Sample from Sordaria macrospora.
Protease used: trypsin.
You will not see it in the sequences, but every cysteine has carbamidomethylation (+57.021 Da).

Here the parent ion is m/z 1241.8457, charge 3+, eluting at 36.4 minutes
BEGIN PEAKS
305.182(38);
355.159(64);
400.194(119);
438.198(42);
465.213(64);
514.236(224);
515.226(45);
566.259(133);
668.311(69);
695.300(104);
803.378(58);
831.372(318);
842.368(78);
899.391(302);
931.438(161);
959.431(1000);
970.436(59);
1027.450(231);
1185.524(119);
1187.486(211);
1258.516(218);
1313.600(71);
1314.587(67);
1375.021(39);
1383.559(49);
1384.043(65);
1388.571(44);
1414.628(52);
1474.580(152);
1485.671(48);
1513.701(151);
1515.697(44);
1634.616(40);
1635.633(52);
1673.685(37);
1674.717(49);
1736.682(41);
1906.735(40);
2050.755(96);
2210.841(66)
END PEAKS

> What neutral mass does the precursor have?
In daltons, 3722.515, from (m/z − 1.00728) × 3.

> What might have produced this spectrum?
RQDNPGYQPEQTVCGSGNTCSEACGAGFETCASK
Conf.: very high
Other candidates: n/a

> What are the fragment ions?
ion	m/z
y3	305.182
QPE internal	355.159
b3	400.194
y4	465.213
b4	514.236
y5	566.259
b6	668.311
y6	695.300
a7	803.378
b7	831.372
y7	842.368
y8	899.391
a8	931.438
b8	959.431
y9	970.436
y10	1027.450
b10	1185.524
y11	1187.486
y12	1258.516
b12	1414.628
y14	1474.580
b13	1513.701
y15	1634.616
b32-H2O++	1736.682
y18	1906.735

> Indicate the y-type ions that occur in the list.
y3, y4, y5, y6, y7, y8, y9, y10, y11, y12, y14, y15 and y18.